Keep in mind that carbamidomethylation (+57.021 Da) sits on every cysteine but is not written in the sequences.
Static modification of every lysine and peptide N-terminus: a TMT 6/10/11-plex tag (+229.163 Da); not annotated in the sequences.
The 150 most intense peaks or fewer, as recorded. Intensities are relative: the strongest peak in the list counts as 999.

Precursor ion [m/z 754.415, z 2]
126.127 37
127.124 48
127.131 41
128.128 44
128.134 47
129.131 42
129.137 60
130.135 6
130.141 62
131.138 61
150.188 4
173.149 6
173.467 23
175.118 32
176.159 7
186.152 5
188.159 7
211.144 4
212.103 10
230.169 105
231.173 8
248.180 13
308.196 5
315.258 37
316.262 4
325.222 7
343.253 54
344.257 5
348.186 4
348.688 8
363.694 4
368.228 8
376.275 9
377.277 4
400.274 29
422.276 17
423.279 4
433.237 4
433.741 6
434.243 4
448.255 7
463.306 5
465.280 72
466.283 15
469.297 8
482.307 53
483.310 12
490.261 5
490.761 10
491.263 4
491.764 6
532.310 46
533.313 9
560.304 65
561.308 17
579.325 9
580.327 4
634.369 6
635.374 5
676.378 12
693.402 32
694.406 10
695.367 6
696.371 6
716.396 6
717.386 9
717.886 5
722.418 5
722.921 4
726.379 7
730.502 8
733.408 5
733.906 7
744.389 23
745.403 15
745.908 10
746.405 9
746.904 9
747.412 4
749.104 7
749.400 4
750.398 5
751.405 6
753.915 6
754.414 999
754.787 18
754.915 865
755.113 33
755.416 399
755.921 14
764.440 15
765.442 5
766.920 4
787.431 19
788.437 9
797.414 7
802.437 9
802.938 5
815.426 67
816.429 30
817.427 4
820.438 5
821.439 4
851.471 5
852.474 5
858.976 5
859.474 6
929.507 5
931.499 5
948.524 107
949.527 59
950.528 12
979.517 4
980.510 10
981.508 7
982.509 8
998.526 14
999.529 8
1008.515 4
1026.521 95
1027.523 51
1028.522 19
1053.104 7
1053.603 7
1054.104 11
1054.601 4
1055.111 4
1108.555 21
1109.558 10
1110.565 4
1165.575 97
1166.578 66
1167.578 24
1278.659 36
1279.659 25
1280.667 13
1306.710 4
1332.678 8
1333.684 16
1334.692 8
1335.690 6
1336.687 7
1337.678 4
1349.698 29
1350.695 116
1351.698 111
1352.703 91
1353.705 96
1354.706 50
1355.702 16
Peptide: LGCPSAPNPPIR
Estimated confidence: 99%
Calculated monoisotopic mass: 1506.8180 Da; Explained intensity: 80%; Bond coverage: 8 of 11; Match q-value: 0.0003; Protein match: Aspartate-semialdehyde dehydrogenase (CTHT_0014710, G0S1T1); Residues: 284-295; Species: Chaetomium thermophilum
Fragment matches:
- tag reporter, 126.127
- tag reporter, 127.124
- tag reporter, 127.131
- tag reporter, 128.128
- tag reporter, 128.134
- tag reporter, 129.131
- tag reporter, 129.137
- tag reporter, 130.135
- tag reporter, 130.141
- tag reporter, 131.138
- y1+, 175.118
- PI internal, 211.144
- PN internal, 212.103
- whole tag, 230.169
- whole tag 13C, 231.173
- PPI internal, 308.196
- a1+, 315.258
- a1+ 13C, 316.262
- b1+, 343.253
- b1+ 13C, 344.257
- y3-NH3+, 368.228
- b2+, 400.274
- y4-NH3+, 465.280
- y4-NH3+ 13C, 466.283
- y4+, 482.307
- y4+ 13C, 483.310
- a3+, 532.310
- a3+ 13C, 533.313
- b3+, 560.304
- b3+ 13C, 561.308
- y5-NH3+, 579.325
- y5-NH3+ 13C, 580.327
- y6-NH3+, 676.378
- y6+, 693.402
- y6+ 13C, 694.406
- a5+, 716.396
- b5-H2O+, 726.379
- b5+, 744.389
- prec-H2O++, 745.403
- prec-H2O++ 13C, 745.908
- prec-H2O++ 13C2, 746.405
- prec-H2O++ 13C3, 746.904
- prec++, 754.414
- prec++ 13C, 754.915
- prec++ 13C2, 755.416
- prec++ 13C3, 755.921
- y7+, 764.440
- y7+ 13C, 765.442
- a6+, 787.431
- a6+ 13C, 788.437
- b6-H2O+, 797.414
- b6+, 815.426
- b6+ 13C, 816.429
- b6+ 13C2, 817.427
- y8+, 851.471
- y8+ 13C, 852.474
- y9-NH3+, 931.499
- y9+, 948.524
- y9+ 13C, 949.527
- y9+ 13C2, 950.528
- a8+, 998.526
- a8+ 13C, 999.529
- b8-H2O+, 1008.515
- b8+, 1026.521
- b8+ 13C, 1027.523
- b8+ 13C2, 1028.522
- y10+, 1108.555
- y10+ 13C, 1109.558
- y10+ 13C2, 1110.565
- y11+, 1165.575
- y11+ 13C, 1166.578
- y11+ 13C2, 1167.578

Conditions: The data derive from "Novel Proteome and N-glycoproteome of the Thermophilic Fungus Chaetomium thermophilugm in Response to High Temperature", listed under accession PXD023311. Biological source: Thermochaetoides thermophila. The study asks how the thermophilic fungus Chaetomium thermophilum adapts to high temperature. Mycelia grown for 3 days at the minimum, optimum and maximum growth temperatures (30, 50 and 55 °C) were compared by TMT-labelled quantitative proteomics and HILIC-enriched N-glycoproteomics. Peptides were generated by digestion with trypsin. MS/MS on Q Exactive Plus, fragmentation by HCD.